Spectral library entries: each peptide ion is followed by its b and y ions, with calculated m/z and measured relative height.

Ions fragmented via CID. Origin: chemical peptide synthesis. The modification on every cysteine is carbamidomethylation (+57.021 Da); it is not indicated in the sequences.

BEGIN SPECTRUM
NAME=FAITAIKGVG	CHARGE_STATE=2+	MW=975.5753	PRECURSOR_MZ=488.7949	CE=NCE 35
175.108; 1 y2 / 219.113; 45 b2 / 232.129; 4 y3 / 237.158; 1 y5^2 / 323.200; 1 y7^2 / 332.197; 26 b3 / 360.224; 15 y4 / 373.234; 13 b7^2 / 379.742; 30 y8^2 / 401.745; 3 b8^2
415.261; 9 y9^2 / 433.245; 22 b4 / 451.279; 65 b9^2 / 473.308; 51 y5 / 504.282; 19 b5 / 544.345; 40 y6 / 617.366; 16 b6 / 645.393; 100 y7 / 745.461; 8 b7 / 758.477; 60 y8
802.482; 13 b8 / 829.514; 3 y9 / 901.551; 3 b9
END SPECTRUM

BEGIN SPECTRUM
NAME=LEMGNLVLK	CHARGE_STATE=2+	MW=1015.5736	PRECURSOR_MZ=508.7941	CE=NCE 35
147.113; 1 y1 / 243.134; 41 b2 / 260.197; 3 y2 / 293.700; 1 y5^2 / 322.211; 1 y6^2 / 359.265; 2 y3 / 374.174; 4 b3 / 387.731; 4 y7^2 / 431.196; 1 b4 / 452.252; 1 y8^2
472.349; 1 y4 / 545.239; 1 b5 / 586.392; 1 y5 / 643.414; 20 y6 / 658.323; 1 b6 / 757.391; 2 b7 / 774.454; 100 y7 / 870.475; 3 b8 / 903.497; 4 y8
END SPECTRUM

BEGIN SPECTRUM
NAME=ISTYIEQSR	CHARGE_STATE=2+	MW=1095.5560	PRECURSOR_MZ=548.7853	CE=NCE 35
175.119; 2 y1 / 201.123; 18 b2 / 262.151; 17 y2 / 302.171; 3 b3 / 316.672; 2 y5^2 / 390.210; 29 y3 / 398.203; 3 y6^2 / 448.727; 67 y7^2 / 465.234; 24 b4 / 492.243; 9 y8^2
519.252; 100 y4 / 578.318; 24 b5 / 632.336; 87 y5 / 707.361; 10 b6 / 795.400; 47 y6 / 835.420; 10 b7 / 896.447; 70 y7 / 922.452; 3 b8 / 983.479; 18 y8
END SPECTRUM

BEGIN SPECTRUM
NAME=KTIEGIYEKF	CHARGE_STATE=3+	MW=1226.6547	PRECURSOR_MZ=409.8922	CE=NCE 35
166.086; 6 y1 / 172.121; 1 b3^2 / 212.116; 1 y3^2 / 230.150; 1 b2 / 236.642; 1 b4^2 / 265.153; 1 b5^2 / 293.647; 57 y4^2 / 294.181; 15 y2 / 321.695; 25 b6^2 / 343.234; 2 b3
350.189; 4 y5^2 / 378.700; 4 y6^2 / 423.224; 15 y3 / 443.221; 1 y7^2 / 467.748; 1 b8^2 / 472.277; 5 b4 / 499.763; 1 y8^2 / 529.298; 48 b5 / 531.795; 8 b9^2 / 550.287; 2 y9^2
586.287; 100 y4 / 642.382; 34 b6 / 699.371; 1 y5 / 756.393; 1 y6 / 805.445; 1 b7 / 885.435; 1 y7 / 934.488; 1 b8
END SPECTRUM

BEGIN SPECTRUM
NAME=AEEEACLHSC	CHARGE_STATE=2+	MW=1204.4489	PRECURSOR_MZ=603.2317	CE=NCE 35
179.048; 7 y1 / 201.087; 44 b2 / 266.081; 17 y2 / 330.130; 23 b3 / 338.631; 2 y5^2 / 374.149; 10 y6^2 / 403.139; 80 y3 / 459.172; 41 b4 / 503.192; 78 y8^2 / 514.211; 10 b9^2
516.224; 66 y4 / 530.209; 36 b5 / 567.713; 32 y9^2 / 676.254; 92 y5 / 690.240; 18 b6 / 747.291; 100 y6 / 803.324; 38 b7 / 876.334; 71 y7 / 940.383; 39 b8 / 1005.376; 60 y8
1027.415; 13 b9
END SPECTRUM

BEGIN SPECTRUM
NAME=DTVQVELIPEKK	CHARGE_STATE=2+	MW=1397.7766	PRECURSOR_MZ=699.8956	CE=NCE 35
217.082; 1 b2 / 275.208; 11 y2 / 316.150; 3 b3 / 364.239; 1 y6^2 / 404.250; 1 y3 / 444.209; 6 b4 / 478.295; 1 y8^2 / 501.303; 100 y4 / 542.324; 9 y9^2 / 543.277; 9 b5
591.858; 11 y10^2 / 614.387; 19 y5 / 642.382; 15 y11^2 / 672.320; 8 b6 / 727.471; 16 y6 / 785.404; 23 b7 / 856.514; 43 y7 / 898.488; 29 b8 / 955.582; 30 y8 / 995.541; 1 b9
1083.641; 16 y9 / 1124.583; 2 b10 / 1182.709; 1 y10 / 1252.678; 1 b11
END SPECTRUM

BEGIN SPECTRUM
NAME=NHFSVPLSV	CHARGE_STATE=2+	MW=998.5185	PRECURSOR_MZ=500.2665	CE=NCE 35
205.118; 23 y2 / 252.109; 1 b2 / 293.143; 1 b5^2 / 318.202; 1 y3 / 341.669; 4 b6^2 / 415.255; 100 y4 / 441.727; 86 b8^2 / 486.210; 2 b4 / 514.324; 2 y5 / 585.278; 92 b5
601.356; 1 y6 / 682.331; 2 b6 / 748.424; 1 y7 / 795.415; 51 b7 / 882.447; 14 b8 / 885.483; 1 y8
END SPECTRUM

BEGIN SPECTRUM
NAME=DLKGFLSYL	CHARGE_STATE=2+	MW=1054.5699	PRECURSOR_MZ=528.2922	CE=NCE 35
229.118; 13 b2 / 281.155; 1 b5^2 / 295.165; 50 y2 / 337.697; 1 b6^2 / 357.213; 9 b3 / 381.213; 1 b7^2 / 382.197; 39 y3 / 414.235; 3 b4 / 414.237; 3 y7^2 / 462.745; 32 b8^2
470.779; 3 y8^2 / 495.281; 25 y4 / 561.303; 28 b5 / 642.350; 2 y5 / 674.387; 75 b6 / 699.371; 17 y6 / 761.419; 69 b7 / 827.466; 46 y7 / 924.483; 100 b8 / 940.550; 1 y8
END SPECTRUM